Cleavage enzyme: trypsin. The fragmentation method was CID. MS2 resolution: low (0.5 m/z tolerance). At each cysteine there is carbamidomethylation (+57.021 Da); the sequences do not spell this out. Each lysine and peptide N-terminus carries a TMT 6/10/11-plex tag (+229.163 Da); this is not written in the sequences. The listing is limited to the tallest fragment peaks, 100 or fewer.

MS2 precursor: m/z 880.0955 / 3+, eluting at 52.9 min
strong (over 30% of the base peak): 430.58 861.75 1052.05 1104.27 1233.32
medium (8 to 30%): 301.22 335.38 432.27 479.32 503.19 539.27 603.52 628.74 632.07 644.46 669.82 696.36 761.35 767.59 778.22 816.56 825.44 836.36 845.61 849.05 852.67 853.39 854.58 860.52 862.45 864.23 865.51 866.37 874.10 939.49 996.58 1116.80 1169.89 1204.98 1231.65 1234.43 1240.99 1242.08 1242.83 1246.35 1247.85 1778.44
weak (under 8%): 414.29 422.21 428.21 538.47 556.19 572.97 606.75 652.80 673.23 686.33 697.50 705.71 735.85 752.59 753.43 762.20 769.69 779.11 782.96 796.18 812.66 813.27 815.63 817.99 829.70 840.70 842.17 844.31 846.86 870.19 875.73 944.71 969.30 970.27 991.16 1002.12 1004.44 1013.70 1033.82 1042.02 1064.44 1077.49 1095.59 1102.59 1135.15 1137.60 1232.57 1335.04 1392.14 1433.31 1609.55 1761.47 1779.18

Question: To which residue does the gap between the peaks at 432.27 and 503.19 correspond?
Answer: Gap: 70.92 | Match: alanine (A) | Residue mass: 71.04

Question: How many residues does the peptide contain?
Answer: Its length is 21 residues.

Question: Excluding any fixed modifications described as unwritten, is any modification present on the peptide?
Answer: No.

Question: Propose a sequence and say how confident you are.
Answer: AMAEEDNGSIGEETDSSPGRK, near certain

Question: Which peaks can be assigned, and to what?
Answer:
301.22	b1
414.29	b2-H2O
430.58	y6^2
432.27	b2
503.19	b3
603.52	y9^2
652.80	b11^2
669.82	y17^3
686.33	y4
696.36	y11^2
761.35	b5
762.20	b5 M+1
860.52	y6
874.10	p-H2O^3
939.49	y16^2
1104.27	y19^2
1169.89	y20^2

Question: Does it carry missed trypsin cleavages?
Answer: Missed cleavage count: 1; located after R20.

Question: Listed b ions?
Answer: b1, b2, b3, b5 and b11.